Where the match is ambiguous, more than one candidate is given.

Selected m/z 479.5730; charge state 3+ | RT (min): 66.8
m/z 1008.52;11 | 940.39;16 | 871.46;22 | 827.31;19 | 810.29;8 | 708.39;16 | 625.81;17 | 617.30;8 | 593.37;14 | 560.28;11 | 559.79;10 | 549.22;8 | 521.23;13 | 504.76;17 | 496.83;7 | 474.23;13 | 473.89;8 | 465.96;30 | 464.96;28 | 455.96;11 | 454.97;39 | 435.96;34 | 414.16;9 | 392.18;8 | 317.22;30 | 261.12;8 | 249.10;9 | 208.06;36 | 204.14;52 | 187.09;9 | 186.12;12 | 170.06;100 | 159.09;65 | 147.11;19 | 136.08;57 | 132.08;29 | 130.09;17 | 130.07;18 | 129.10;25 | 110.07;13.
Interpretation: WNQHYDLYIGK [99%]
Mods: none | Molecular formula: C68H93N17O18 | Backbone bonds with an ion: 8 of 10 | Taxon: Homo sapiens | Measured neutral mass: 1435.697 Da | Residues the ladder does not order: N2-Q3, L7-Y8
Labelled peaks:
m/z 1008.52;11 = y(8) | 940.39;16 = b(7)-NH3 | 871.46;22 = y(7) | 827.31;19 = b(6)-NH3 | 810.29;8 = unknown | 708.39;16 = y(6) | 625.81;17 = y(10)^2+ | 617.30;8 = b(9)^2+ | 593.37;14 = y(5) | 560.28;11 = y(9)-NH3^2+ | 559.79;10 = y(9)-H2O^2+ | 549.22;8 = b(4)-NH3 | 521.23;13 = unknown | 504.76;17 = y(8)^2+ | 496.83;7 = unknown | 474.23;13 = parent-NH3^3+ iso1 | 473.89;8 = parent-NH3^3+ | 465.96;30 = unknown | 464.96;28 = unknown | 455.96;11 = unknown | 454.97;39 = unknown | 435.96;34 = unknown | 414.16;9 = b(6)-NH3^2+ | 392.18;8 = internal-YDL | 317.22;30 = y(3) | 261.12;8 = unknown | 249.10;9 = unknown | 208.06;36 = unknown | 204.14;52 = y(2) | 187.09;9 = unknown | 186.12;12 = y(2)-H2O | 170.06;100 = unknown | 159.09;65 = imm. W | 147.11;19 = y(1) | 136.08;57 = imm. Y | 132.08;29 = unknown | 130.09;17 = y(1)-NH3 | 130.07;18 = unknown | 129.10;25 = y(1)-H2O | 110.07;13 = imm. H.

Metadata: Species: Homo sapiens. Enzymatic digestion was performed using trypsin. Precursor fragmentation: HCD.